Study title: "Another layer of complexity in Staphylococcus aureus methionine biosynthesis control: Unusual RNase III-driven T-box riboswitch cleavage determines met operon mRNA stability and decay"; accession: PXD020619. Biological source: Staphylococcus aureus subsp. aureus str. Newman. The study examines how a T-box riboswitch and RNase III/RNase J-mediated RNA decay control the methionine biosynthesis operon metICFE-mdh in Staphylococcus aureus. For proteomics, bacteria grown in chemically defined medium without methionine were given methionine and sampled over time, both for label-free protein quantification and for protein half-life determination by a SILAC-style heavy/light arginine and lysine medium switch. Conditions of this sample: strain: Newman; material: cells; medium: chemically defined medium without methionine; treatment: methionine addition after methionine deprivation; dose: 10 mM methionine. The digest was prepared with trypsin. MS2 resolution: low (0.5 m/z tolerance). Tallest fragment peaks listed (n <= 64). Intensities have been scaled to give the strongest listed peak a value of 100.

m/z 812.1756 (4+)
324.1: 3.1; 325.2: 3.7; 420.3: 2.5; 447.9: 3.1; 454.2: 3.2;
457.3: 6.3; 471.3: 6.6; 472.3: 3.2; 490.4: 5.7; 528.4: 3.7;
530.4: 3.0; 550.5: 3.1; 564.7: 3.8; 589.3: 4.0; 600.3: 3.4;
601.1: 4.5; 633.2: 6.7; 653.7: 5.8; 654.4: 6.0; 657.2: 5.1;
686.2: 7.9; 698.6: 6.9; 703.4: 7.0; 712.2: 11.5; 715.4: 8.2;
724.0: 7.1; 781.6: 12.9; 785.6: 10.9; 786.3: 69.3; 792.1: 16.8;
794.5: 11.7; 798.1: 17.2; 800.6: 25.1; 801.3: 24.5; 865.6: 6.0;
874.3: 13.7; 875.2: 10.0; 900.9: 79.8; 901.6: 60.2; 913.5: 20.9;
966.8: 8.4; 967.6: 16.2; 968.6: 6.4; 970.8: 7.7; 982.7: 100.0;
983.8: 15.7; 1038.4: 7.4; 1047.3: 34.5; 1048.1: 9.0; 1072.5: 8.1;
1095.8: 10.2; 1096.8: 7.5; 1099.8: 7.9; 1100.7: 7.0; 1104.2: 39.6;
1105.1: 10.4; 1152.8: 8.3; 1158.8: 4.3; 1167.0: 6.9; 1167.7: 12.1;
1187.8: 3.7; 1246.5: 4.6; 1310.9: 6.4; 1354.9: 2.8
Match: NLATGEK[+8.0142]VEVGEAVGTIAAQSIGEPGTQLTMR[+10.0083] (0.40)
Observed mass: 3244.673 Da
Annotated peaks: 457.3 = b5, 530.4 = y4, 703.4 = b14++, 785.6 = y15++, 874.3 = b18++, 900.9 = b19-H2O++, 913.5 = y8, 970.8 = y19++, 1167.0 = b24++